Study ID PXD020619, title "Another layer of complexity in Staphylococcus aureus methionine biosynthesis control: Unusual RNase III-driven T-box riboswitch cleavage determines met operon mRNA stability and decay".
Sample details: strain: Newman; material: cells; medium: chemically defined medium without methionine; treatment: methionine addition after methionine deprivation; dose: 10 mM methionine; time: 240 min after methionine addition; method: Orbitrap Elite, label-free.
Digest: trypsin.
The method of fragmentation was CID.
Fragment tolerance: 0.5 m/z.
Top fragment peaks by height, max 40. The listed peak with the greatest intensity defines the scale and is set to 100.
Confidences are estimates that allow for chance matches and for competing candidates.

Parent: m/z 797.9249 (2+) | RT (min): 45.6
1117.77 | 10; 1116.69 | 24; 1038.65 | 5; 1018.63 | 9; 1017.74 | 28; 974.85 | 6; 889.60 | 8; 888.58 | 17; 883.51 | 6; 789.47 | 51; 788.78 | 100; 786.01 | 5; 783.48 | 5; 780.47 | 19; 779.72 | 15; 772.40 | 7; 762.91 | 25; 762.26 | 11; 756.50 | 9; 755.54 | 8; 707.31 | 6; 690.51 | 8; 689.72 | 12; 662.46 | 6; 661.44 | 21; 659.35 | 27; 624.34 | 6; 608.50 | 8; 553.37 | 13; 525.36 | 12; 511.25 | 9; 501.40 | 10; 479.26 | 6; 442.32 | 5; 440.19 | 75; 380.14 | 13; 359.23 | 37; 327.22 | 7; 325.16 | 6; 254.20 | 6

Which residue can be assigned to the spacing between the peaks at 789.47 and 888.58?
The two peaks differ by 99.11; this matches valine (V), residue mass 99.07.

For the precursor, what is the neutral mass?
1593.835 Da; that is (m/z − 1.00728) times 2.

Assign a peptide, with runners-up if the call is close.
SEYVVEVQGTVTKR - 99%

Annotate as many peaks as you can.
b3 380.14 | b4 479.26 | y11²⁺ 608.50 | y6 661.44 | y6 iso1 662.46 | b6 707.31 | y7-NH3 772.40 | prec-H2O²⁺ 788.78 | y7 789.47 | y8 888.58 | y8 iso1 889.60 | y9 1017.74 | y9 iso1 1018.63 | y10 1116.69 | y10 iso1 1117.77